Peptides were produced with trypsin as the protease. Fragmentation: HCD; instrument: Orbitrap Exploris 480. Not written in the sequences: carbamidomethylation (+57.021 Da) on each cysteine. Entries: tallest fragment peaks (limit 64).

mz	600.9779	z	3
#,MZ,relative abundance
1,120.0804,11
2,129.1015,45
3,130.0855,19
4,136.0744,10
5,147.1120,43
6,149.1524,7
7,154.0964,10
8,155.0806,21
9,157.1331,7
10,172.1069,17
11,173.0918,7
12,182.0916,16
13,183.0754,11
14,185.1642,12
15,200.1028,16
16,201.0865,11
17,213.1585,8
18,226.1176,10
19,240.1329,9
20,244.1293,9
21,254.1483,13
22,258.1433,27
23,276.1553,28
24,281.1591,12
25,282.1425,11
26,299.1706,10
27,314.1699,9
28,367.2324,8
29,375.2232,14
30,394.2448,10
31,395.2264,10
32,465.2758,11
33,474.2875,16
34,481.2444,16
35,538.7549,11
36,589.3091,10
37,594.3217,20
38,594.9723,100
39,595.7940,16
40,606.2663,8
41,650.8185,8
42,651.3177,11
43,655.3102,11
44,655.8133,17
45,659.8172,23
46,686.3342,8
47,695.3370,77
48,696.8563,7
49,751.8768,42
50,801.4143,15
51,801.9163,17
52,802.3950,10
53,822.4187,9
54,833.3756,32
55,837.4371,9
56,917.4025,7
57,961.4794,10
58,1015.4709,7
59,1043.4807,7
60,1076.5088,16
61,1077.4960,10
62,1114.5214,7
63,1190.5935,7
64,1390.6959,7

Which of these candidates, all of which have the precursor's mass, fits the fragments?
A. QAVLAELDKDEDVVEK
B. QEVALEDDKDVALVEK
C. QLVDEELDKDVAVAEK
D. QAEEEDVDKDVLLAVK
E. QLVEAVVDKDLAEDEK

Option A. b and y ions with a match: 16 for A, 3 for B, 2 for C, 3 for D and 2 for E.

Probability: 99%
Fragment matches: 594.9723 [precursor-H2O 3+] | 695.3370 [y12 2+] | 129.1015 [y1-H2O] | 147.1120 [y1] | 751.8768 [y13 2+] | 833.3756 [y7] | 276.1553 [y2] | 258.1433 [y2-H2O] | 659.8172 [y11 2+] | 594.3217 [b6-H2O] | 130.0855 [y1-NH3] | 655.8133 [b12-NH3 2+] | 172.1069 [a2] | 801.9163 [y14 2+ M+1] | 474.2875 [y4] | 200.1028 [b2] | 481.2444 [y8 2+] | 182.0916 [b2-H2O] | 1076.5088 [y9] | 801.4143 [y14 2+] | 375.2232 [y3] | 185.1642 [internal VL-CO] | 281.1591 [b3-H2O] | 282.1425 [b3-NH3] | 183.0754 [b2-NH3] | 201.0865 [internal AE] | 538.7549 [y9 2+] | 651.3177 [y11-NH3 2+] | 465.2758 [b5-H2O] | 655.3102 [b12-H2O 2+] | 961.4794 [y8] | 589.3091 [y5] | 299.1706 [b3] | 394.2448 [b4-H2O] | 395.2264 [b4-NH3] | 314.1699 [internal LAE] | 244.1293 [internal DK] | 213.1585 [internal VL] | 686.3342 [y12-H2O 2+] | 650.8185 [y11-H2O 2+] | 173.0918 [internal AE-CO]